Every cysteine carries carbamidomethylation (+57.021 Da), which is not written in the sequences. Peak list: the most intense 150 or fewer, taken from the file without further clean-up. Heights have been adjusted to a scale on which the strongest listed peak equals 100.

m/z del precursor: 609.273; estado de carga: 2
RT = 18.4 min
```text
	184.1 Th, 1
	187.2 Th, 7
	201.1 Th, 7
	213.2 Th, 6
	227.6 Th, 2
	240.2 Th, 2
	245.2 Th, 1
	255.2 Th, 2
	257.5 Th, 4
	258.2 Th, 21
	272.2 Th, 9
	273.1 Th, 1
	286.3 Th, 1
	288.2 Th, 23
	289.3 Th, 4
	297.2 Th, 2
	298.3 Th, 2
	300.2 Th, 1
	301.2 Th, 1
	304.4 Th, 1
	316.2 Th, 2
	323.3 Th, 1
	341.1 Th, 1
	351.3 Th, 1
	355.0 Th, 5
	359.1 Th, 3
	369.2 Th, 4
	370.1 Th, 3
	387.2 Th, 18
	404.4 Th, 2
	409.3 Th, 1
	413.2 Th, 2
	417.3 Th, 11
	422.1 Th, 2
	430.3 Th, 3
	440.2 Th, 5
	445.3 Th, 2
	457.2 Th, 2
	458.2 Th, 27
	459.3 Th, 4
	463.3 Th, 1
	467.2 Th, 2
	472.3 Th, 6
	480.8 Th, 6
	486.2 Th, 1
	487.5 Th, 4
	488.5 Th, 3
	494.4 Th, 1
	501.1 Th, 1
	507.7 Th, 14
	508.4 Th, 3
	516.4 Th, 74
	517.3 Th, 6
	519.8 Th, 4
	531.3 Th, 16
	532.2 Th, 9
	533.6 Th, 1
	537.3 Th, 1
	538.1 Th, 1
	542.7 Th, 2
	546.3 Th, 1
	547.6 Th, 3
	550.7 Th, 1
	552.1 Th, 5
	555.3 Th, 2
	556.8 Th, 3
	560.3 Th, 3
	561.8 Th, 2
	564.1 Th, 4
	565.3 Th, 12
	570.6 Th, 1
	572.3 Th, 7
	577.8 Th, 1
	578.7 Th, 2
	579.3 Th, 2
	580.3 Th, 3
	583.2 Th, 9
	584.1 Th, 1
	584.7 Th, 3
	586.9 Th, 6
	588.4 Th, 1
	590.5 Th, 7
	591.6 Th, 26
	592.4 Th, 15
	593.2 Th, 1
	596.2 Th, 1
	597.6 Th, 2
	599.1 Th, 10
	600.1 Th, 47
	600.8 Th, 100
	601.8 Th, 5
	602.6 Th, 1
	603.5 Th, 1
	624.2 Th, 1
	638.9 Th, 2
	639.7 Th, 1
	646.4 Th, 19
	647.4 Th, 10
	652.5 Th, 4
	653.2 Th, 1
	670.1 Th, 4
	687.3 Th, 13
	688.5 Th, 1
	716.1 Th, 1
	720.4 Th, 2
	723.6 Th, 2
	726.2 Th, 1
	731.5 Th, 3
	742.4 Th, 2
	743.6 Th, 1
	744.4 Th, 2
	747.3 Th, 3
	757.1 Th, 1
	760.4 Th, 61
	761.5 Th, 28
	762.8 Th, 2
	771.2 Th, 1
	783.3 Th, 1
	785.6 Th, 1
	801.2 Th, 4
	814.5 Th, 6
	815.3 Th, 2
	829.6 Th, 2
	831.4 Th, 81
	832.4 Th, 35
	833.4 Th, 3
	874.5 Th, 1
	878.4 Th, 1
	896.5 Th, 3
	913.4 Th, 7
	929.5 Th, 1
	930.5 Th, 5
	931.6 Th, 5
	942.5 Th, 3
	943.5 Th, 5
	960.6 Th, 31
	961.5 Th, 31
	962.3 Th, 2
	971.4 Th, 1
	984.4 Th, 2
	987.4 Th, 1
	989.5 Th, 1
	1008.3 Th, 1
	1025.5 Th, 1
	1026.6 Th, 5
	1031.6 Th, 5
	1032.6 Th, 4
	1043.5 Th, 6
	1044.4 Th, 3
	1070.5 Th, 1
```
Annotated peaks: 288.2 is y2; 417.3 is y3; 531.3 is y4; 646.4 is y5; 760.4 is y6; 831.4 is y7; 960.6 is y8; 1031.6 is y9; 516.4 is y9^2; 187.2 is b2; 258.2 is b3; 387.2 is b4; 458.2 is b5; 572.3 is b6; 687.3 is b7; 930.5 is b9; 1043.5 is b10; 814.5 is y7-17; 942.5 is y8-18; 943.5 is y8-17; 369.2 is b4-18; 440.2 is b5-18; 555.3 is b6-17; 913.4 is b9-17; 359.1 is a4; 430.3 is a5; 600.1 is precursor-18^2; 459.3 is b5 isotope; 647.4 is y5 isotope; 688.5 is b7 isotope; 761.5 is y6 isotope; 815.3 is y7-17 isotope; 832.4 is y7 isotope; 1032.6 is y9 isotope; 1044.4 is b10 isotope
Proposed peptide: DAAEANDNELR - 99%
Elemental formula: C47H76N16O22 | Calculated mass: 1216.5320 Da | Matched intensity: 56%

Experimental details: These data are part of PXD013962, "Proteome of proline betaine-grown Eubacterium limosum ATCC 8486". Species: Eubacterium limosum. Sample details: strain: ATCC 8486; material: cells; medium: defined medium with 50 mM proline betaine; treatment: growth substrate proline betaine. Protease used: trypsin. Which instrument? Orbitrap Fusion. MS2 resolution: low (0.5 m/z tolerance).